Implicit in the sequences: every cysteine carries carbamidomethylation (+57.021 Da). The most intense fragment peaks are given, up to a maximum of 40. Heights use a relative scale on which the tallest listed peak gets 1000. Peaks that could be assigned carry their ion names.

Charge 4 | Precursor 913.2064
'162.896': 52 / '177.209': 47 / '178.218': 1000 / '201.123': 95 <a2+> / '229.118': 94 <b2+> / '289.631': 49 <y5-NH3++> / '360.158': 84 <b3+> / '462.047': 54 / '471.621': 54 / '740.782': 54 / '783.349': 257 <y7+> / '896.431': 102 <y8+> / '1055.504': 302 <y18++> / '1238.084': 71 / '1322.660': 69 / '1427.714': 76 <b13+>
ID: DIMLATGK[GG]LSPDAIPGK[GG]WTSQDSLLGMEFSGR, 25%
Precursor neutral mass: 3648.796 Da

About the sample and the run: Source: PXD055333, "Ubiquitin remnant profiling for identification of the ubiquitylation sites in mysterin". The sample originates from Homo sapiens. Sample conditions: strain: HEK293T; material: cells; extract: K-ε-GG ubiquitin remnant peptide enrichment. Digestion protease: trypsin. Setup: Orbitrap Fusion Lumos, HCD.